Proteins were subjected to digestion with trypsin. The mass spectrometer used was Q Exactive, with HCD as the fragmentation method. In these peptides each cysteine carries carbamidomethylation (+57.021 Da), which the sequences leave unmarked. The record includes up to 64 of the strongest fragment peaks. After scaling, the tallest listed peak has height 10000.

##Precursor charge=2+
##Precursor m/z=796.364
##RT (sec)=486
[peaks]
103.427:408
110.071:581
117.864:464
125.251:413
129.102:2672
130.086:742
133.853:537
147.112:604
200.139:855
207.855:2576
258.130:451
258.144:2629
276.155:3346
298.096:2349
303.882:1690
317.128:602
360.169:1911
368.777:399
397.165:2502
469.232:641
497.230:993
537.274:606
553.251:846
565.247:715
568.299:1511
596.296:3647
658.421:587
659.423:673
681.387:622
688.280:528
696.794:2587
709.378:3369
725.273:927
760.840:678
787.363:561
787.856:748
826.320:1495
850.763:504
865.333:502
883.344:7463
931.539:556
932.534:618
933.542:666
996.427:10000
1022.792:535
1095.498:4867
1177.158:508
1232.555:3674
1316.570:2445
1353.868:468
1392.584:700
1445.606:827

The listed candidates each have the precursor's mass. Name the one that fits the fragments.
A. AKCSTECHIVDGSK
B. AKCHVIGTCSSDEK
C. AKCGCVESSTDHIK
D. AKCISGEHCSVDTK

Which one? B, AKCHVIGTCSSDEK.

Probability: 0.99
Explained peaks:
147.112  y1 +K
276.155  y2 +E
565.247  y5 +SSD
725.273  y6 +C
826.320  y7 +T
883.344  y8 +G
996.427  y9 +I
1095.498  y10 +V
1232.555  y11 +H
1392.584  y12 +C
696.794  y12 2+
760.840  y13 2+ +K
200.139  b2 +AK
360.169  b3 +C
497.230  b4 +H
596.296  b5 +V
709.378  b6 +I
1316.570  b12
1445.606  b13 +E
129.102  y1-H2O
130.086  y1-NH3
258.144  y2-H2O
865.333  y8-H2O
688.280  y12-NH3 2+
469.232  a4
568.299  a5
681.387  a6
787.363  parent-H2O 2+
787.856  parent-NH3 2+
298.096  int. CH
397.165  int. CHV
110.071  H immonium